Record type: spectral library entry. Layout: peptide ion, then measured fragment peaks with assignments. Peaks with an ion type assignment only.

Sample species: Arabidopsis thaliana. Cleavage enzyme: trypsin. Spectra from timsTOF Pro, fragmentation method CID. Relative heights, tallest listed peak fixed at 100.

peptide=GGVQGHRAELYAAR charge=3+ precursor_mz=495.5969
mz 317.201 abund 13.7 y3; mz 457.590 abund 9.8 y12³⁺; mz 480.263 abund 35.6 y4; mz 543.800 abund 10.4 y9²⁺; mz 572.315 abund 100.0 y10²⁺;
mz 593.351 abund 26.2 y5; mz 627.335 abund 7.2 y11-H2O²⁺; mz 636.334 abund 52.9 y11²⁺; mz 636.837 abund 71.3 y11²⁺ 13C; mz 677.368 abund 9.7 y12-NH3²⁺;
mz 685.876 abund 7.2 y12²⁺; mz 793.422 abund 13.2 y7; mz 1254.658 abund 91.8 y11-NH3
Reliability: almost certain, 99%

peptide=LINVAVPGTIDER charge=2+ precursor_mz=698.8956
mz 304.166 abund 8.7 y2; mz 341.223 abund 14.6 b3; mz 440.290 abund 8.7 b4; mz 511.332 abund 16.5 b5; mz 610.404 abund 12.9 b6;
mz 787.404 abund 100.0 y7; mz 886.473 abund 27.7 y8; mz 957.513 abund 29.6 y9; mz 1170.620 abund 4.6 y11
Reliability: almost certain, 99%